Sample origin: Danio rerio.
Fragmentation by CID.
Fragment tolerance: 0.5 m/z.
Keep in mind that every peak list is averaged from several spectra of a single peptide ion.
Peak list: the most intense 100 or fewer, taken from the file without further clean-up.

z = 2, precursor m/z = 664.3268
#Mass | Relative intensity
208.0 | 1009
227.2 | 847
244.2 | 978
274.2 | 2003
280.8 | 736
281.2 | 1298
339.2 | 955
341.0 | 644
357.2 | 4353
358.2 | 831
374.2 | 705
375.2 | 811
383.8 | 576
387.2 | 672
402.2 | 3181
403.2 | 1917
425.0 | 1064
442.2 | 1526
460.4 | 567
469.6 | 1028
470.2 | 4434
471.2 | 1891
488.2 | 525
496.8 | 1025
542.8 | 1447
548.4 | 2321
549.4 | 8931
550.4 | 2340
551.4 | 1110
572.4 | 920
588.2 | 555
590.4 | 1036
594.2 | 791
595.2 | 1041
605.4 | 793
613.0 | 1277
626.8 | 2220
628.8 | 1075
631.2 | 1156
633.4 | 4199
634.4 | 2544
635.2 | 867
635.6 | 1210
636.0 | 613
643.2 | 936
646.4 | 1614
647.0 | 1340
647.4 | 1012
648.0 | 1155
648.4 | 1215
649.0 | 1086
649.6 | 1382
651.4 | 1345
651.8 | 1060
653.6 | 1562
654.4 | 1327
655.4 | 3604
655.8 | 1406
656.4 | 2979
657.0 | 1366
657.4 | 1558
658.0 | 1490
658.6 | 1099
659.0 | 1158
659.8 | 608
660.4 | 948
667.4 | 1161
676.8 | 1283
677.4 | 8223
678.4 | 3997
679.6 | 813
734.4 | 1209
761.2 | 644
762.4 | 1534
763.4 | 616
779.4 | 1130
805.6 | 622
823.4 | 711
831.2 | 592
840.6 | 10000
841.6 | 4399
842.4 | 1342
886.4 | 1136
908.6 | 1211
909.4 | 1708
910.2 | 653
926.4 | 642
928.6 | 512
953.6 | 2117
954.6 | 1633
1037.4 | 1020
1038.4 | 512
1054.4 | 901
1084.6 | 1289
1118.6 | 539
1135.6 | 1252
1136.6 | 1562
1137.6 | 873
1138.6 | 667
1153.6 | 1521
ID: ENMLYQFQVR (0.99)
Modified residues: none | Theoretical neutral mass: 1326.6391 Da | Intensity explained: 53% | Bond coverage: 8 of 9 | Stretches of unproven order: E1-N2
Assignments: b2-NH3 (227.2), b2 (244.2), y2 (274.2), y5^2 (339.2), b3-H2O (357.2), b3 (375.2), y3 (402.2), a4 (460.4), b4-H2O (470.2), b4 (488.2), y8^2 (542.8), y4 (549.4), y4+i (550.4), b5-H2O (633.4), b5 (651.4), precursor-H2O^2 (655.4), y5-NH3 (660.4), y5 (677.4), y5+i (678.4), b6-NH3 (762.4), b6-NH3+i (763.4), b6 (779.4), y6-NH3 (823.4), y6 (840.6), y6+i (841.6), b7-NH3 (909.4), b7 (926.4), y7 (953.6), y7+i (954.6), y8 (1084.6), b9-H2O (1135.6), b9-NH3 (1136.6), b9-NH3+i (1137.6), b9 (1153.6)